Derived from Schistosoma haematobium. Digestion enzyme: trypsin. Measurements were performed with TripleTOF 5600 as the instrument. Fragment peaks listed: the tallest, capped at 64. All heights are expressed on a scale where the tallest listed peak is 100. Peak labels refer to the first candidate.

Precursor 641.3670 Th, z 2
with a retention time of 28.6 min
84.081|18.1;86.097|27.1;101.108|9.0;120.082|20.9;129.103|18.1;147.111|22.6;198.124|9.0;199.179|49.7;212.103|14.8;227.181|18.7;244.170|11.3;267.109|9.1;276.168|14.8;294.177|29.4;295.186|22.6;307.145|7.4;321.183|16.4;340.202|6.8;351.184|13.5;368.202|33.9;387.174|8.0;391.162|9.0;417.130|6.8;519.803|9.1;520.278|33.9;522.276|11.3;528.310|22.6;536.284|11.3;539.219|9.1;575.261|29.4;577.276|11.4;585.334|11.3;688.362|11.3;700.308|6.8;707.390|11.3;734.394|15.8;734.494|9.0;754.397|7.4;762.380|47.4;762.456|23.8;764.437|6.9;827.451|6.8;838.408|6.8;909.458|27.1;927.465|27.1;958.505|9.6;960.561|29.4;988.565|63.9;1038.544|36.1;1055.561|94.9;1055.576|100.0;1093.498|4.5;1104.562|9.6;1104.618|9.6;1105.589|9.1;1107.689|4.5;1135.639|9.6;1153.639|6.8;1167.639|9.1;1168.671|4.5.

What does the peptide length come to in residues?
Number of residues: 11.

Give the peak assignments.
147.111: y1; 294.177: y2; 520.278: y4; 688.362: y6; 958.505: y8; 1055.561: y9; 1168.671: y10; 762.456: b7; 988.565: b9; 1135.639: b10; 129.103: y1-H2O; 276.168: y2-H2O; 827.451: y7-NH3; 1038.544: y9-NH3; 199.179: a2; 960.561: a9; 368.202: int. PNR; 84.081: immonium K-NH3; 86.097: immonium L/I; 101.108: immonium K; 120.082: immonium F

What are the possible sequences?
LLPNRPAPEFK (prob. 99%)

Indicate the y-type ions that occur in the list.
y1, y2, y4, y6, y8, y9 and y10.

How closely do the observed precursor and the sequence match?
The theoretical value, m/z 641.3693, yields a relative error of -3.6 ppm.